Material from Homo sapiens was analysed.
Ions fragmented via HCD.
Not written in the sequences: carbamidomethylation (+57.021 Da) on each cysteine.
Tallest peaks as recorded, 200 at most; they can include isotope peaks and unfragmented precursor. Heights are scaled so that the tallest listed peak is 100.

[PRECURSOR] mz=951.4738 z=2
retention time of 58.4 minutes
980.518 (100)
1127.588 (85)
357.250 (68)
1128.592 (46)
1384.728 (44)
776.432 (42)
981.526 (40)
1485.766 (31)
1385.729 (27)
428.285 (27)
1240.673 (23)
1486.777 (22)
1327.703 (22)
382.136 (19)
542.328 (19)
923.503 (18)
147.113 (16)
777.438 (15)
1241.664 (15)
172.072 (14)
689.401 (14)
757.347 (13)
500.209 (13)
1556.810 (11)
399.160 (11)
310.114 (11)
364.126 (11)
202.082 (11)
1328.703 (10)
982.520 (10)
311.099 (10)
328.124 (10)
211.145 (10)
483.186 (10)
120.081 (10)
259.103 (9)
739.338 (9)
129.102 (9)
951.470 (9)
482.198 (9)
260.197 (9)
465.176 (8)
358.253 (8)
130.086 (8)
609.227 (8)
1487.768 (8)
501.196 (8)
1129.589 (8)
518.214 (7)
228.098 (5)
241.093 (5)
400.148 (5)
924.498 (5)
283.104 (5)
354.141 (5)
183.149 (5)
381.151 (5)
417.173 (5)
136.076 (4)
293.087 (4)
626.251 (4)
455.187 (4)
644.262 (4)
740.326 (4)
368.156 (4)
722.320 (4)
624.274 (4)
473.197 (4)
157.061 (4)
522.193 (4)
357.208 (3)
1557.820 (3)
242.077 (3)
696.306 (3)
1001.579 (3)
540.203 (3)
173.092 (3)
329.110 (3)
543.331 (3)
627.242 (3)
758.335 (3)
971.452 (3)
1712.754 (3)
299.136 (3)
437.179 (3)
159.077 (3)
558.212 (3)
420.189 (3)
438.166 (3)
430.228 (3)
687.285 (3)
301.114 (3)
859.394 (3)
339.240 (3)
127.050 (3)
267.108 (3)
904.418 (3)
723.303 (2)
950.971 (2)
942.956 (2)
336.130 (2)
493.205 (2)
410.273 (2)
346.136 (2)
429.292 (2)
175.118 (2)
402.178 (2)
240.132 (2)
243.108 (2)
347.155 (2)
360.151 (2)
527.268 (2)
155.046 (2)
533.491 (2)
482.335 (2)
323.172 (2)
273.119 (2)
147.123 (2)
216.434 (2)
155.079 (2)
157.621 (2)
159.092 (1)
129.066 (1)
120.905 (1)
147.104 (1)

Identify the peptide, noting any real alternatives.
GNSSATGSLFGFSFNAPLK
Match probability: 0.99
Other contenders: none in contention

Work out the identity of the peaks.
147.113 [y1], 260.197 [y2], 357.250 [y3], 428.285 [y4], 542.328 [y5], 689.401 [y6], 776.432 [y7], 923.503 [y8], 980.518 [y9], 1127.588 [y10], 1240.673 [y11], 1327.703 [y12], 1384.728 [y13], 1485.766 [y14], 1556.810 [y15], 172.072 [b2], 259.103 [b3], 346.136 [b4], 417.173 [b5], 129.102 [y1-H2O], 130.086 [y1-NH3], 339.240 [y3-H2O], 410.273 [y4-H2O], 155.046 [b2-NH3], 241.093 [b3-H2O], 242.077 [b3-NH3], 328.124 [b4-H2O], 329.110 [b4-NH3], 399.160 [b5-H2O], 400.148 [b5-NH3], 500.209 [b6-H2O], 501.196 [b6-NH3], 558.212 [b7-NH3], 644.262 [b8-H2O], 757.347 [b9-H2O], 758.335 [b9-NH3], 904.418 [b10-H2O], 942.956 [parent-NH3++], 951.470 [parent++], 159.077 [int. SA], 173.092 [int. AT], 183.149 [int. PL-CO], 202.082 [int. NS], 211.145 [int. PL], 347.155 [int. SSAT], 360.151 [int. NSSA], 420.189 [int. SFNA], 120.081 [imm F], 358.253 [y3 M+1], 429.292 [y4 M+1], 543.331 [y5 M+1], 777.438 [y7 M+1], 924.498 [y8 M+1], 981.526 [y9 M+1], 1128.592 [y10 M+1], 1129.589 [y10 M+2], 1328.703 [y12 M+1], 1385.729 [y13 M+1], 1486.777 [y14 M+1], 1487.768 [y14 M+2], 1557.820 [y15 M+1]

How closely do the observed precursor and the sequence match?
The calculated value is m/z 951.4732, and the resulting error is +0.6 ppm.

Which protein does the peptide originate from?
RANBP2-like and GRIP domain-containing protein 1 (RGPD1, P0DJD0), residues 1545 to 1563; it is shared, with other genes numbering 5.

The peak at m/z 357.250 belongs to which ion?
mz=357.250; ion=y3; description=the last 3 residues (PLK), charge 1+

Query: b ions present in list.
b2, b3, b4 and b5.